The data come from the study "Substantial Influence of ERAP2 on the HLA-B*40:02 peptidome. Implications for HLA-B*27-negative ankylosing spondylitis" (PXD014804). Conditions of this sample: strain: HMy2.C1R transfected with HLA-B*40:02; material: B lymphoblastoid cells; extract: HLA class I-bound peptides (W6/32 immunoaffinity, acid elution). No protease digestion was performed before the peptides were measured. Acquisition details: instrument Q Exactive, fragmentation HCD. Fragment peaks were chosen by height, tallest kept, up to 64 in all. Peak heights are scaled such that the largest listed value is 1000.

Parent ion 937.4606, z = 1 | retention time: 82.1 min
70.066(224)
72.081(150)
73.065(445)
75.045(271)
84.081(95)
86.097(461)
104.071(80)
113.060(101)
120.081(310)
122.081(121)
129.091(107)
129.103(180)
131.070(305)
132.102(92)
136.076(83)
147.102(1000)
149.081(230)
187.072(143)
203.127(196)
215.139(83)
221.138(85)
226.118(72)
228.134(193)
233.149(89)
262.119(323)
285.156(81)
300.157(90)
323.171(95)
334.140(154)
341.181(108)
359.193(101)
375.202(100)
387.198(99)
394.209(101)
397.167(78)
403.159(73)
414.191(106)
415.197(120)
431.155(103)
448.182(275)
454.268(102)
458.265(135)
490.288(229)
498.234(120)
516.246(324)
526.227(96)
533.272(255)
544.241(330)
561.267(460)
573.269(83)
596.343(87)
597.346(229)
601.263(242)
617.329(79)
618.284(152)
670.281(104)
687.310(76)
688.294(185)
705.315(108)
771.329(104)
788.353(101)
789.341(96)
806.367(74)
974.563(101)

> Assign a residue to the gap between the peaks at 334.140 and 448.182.
The gap amounts to 114.042; the matching residue is asparagine (N) at residue mass 114.043.

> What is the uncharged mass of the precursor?
First m/z − 1.00728, then × 1: 936.453 Da.

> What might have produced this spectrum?
GEFNLGSTI
Chance of being right: 0.99

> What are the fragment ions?
86.097 immonium L/I
120.081 immonium F
132.102 y1
187.072 b2
215.139 y2-18
233.149 y2
285.156 internal-NLG
334.140 b3
359.193 y4-18
375.202 internal-FNL
431.155 b4-17
448.182 b4
490.288 y5
533.272 a5
544.241 b5-17
561.267 b5
601.263 b6-17
618.284 b6
687.310 b7-18
688.294 b7-17
705.315 b7
788.353 b8-18
789.341 b8-17
806.367 b8

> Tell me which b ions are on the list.
b2, b3, b4, b5, b6, b7 and b8.

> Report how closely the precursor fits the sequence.
The computed m/z is 937.4625; the error is therefore -2.1 ppm.

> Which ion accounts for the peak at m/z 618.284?
The m/z 618.284 peak is b6, meaning the first 6 residues (GEFNLG), charge 1+.